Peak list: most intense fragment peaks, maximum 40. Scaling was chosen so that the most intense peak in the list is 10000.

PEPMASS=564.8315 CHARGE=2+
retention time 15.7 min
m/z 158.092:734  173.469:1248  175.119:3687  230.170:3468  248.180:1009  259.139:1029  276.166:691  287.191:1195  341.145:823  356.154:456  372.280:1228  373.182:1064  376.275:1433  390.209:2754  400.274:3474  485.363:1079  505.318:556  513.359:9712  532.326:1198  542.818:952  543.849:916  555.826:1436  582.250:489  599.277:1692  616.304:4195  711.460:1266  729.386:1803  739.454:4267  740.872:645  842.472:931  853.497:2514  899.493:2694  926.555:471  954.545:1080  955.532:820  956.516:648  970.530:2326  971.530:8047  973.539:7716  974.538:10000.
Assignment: [TMT6plex]-GLLPENTR
Match confidence: almost certain
Competing matches: nothing close
Modifications: a TMT 6/10/11-plex tag on the N-terminus
Theoretical neutral mass: 1127.6502 Da
Intensity explained: 55%
Cleavages seen: 6 of 7
Protein match: Dipeptidyl peptidase 3 (CTHT_0009590, G0S0D1)
Position in protein: 191-198
Protein's organism: Chaetomium thermophilum
Precursor neutral mass: 1127.648 Da
Residues the ladder does not order: P4-E5
Fragment assignments:
158.092 y1-17
175.119 y1
230.170 tag ion
259.139 y2-17
276.166 y2
287.191 b1
341.145 int. PEN
372.280 a2
373.182 y3-17
390.209 y3
400.274 b2
485.363 a3
513.359 b3
555.826 prec-18(2+)
599.277 y5-17
616.304 y5
711.460 a5
729.386 y6
739.454 b5
842.472 y7
853.497 b6
954.545 b7

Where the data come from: Taxon: Thermochaetoides thermophila. Sample details: strain: CGMCC 3.17990; material: mycelium; medium: CCM medium; time: 3 days growth; temperature: 30, 50 and 55 °C mixed in one TMT set; fraction: 6. Digestion protease: trypsin. The peptide ions were fragmented by HCD; the mass spectrometer was Q Exactive Plus.